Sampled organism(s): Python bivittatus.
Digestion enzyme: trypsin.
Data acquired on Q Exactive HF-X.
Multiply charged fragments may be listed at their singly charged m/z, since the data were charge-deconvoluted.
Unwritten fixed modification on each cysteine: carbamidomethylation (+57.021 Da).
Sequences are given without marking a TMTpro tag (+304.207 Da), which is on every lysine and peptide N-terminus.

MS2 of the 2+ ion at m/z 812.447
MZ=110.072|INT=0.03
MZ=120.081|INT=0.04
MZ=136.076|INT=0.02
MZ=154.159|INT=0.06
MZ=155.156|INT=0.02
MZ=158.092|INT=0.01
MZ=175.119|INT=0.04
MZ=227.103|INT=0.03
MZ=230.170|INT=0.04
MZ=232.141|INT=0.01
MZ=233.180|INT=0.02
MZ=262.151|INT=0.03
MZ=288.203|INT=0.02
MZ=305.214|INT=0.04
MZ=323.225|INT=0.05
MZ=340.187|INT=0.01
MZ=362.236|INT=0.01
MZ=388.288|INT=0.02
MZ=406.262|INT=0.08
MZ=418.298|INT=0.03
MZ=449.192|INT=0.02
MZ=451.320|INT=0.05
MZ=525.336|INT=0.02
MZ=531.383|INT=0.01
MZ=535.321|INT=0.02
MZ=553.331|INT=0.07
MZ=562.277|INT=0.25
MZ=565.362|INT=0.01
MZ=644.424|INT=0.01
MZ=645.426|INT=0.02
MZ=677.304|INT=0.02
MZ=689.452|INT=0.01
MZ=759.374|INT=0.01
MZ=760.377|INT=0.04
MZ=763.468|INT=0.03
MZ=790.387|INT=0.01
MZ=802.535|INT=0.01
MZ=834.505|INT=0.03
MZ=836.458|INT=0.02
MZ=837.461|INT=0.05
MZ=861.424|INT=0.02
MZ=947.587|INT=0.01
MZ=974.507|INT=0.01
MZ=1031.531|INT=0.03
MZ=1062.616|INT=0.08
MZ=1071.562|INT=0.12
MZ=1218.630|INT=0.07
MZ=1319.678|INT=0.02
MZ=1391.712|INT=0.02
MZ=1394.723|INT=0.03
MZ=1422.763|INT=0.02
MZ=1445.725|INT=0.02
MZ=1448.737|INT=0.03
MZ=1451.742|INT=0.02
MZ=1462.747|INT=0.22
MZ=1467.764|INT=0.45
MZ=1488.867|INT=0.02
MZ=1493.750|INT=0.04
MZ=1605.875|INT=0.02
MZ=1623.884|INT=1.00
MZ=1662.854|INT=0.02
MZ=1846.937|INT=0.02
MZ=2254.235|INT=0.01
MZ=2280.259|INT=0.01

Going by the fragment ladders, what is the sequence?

The 2+ precursor ion, m/z 812.447, has neutral mass 1622.879 Da.

Beginning at water plus a proton (19.018), read the y ions from the C-terminus:
y1 175.119: +156.101 = R
y2 232.141: +57.022 = G
y4 449.192: +217.051 = a gap that may be C(+57.02) + G (this step gives no order)
y5 562.277: +113.085 = L/I
y6 677.304: +115.027 = D
y7 790.387: +113.083 = L/I
y8 861.424: +71.037 = A
y9 974.507: +113.083 = L/I
y10 1071.562: +97.055 = P
y11 1218.630: +147.068 = F
Step from the final y ion to the whole peptide (MH+): 405.26 = T with the terminal +304.21

The b-ion series, read from the N-terminus, with a start of 1.007 (one proton):
b1 406.262: +405.255 = T with the terminal +304.21
b2 553.331: +147.069 = F
b4 763.468: +210.137 = a gap that may be L/I + P (this step gives no order)
b5 834.505: +71.037 = A
b6 947.587: +113.082 = L/I
b7 1062.616: +115.029 = D

That gives TFPLALDL[217.051]GR; these steps do not settle the rest. Each L may be isoleucine.

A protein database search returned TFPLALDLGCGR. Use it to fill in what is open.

The gap of 217.051 is GC[Carbamidomethyl], calculated 217.052.
Peptide mass: 1622.878 Da (calculated).

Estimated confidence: 99%
Fragment matches: 175.119: y1 +R, 232.141: y2 +G, 449.192: y4 +GC, 562.277: y5 +L, 677.304: y6 +D, 790.387: y7 +L, 861.424: y8 +A, 974.507: y9 +L, 1071.562: y10 +P, 1218.630: y11 +F, 406.262: b1 +T, 553.331: b2 +F, 763.468: b4 +PL, 834.505: b5 +A, 947.587: b6 +L, 1062.616: b7 +D, 158.092: y1-17, 535.321: b2-18, 525.336: a2, 1623.884: p, 120.081: imm. F, 305.214: intact tag